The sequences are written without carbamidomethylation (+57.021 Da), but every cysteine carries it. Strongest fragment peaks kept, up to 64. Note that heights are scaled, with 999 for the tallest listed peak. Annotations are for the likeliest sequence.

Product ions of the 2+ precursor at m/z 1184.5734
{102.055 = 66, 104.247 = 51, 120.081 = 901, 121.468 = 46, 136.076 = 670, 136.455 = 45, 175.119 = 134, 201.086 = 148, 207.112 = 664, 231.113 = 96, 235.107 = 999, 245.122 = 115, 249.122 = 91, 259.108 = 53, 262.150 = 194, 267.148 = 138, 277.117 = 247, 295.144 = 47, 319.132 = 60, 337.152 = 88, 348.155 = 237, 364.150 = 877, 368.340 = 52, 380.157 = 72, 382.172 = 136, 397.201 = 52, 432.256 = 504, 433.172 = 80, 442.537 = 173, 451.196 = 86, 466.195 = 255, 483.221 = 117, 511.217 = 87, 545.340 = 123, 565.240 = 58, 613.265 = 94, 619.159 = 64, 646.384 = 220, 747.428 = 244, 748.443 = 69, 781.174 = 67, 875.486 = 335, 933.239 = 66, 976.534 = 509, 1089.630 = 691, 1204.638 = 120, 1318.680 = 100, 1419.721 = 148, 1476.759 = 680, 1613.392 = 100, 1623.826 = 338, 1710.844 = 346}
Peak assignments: y1 = 175.119, y2 = 262.150, y4 = 432.256, y5 = 545.340, y6 = 646.384, y7 = 747.428, y8 = 875.486, y9 = 976.534, y10 = 1089.630, y11 = 1204.638, y12 = 1318.680, y13 = 1419.721, y14 = 1476.759, y15 = 1623.826, y16 = 1710.844, b2 = 235.107, b3 = 364.150, b4 = 511.217, y2-NH3 = 245.122, a2 = 207.112, a4 = 483.221, int(AE) = 201.086, int(EF-CO) = 249.122, int(EF-H2O) = 259.108, int(FF-CO) = 267.148, int(EF) = 277.117, int(FF) = 295.144, int(AEF) = 348.155, int(FFS) = 382.172, imm(E) = 102.055, imm(F) = 120.081, imm(Y) = 136.076
Match: YAEFFSFGTNDLTQTTLGLSR [99%]
Mods: none
Formula: C107H158N26O35
Calculated monoisotopic mass: 2367.1383 Da
Precursor error: -2.6 ppm
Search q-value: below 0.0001
From protein: Pyruvate, phosphate dikinase (HMPREF9195_01616, A0AA87NSD1)
Position in protein: 764-784
Measured neutral mass: 2367.132 Da

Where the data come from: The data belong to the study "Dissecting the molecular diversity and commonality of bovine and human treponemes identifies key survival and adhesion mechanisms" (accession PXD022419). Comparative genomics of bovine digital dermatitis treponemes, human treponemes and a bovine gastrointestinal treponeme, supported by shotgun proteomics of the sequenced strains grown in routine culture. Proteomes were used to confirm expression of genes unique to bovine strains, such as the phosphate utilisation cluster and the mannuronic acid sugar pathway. Recorded for this sample: material: cell pellet. enzyme=trypsin. What were the spectra measured on? Q Exactive.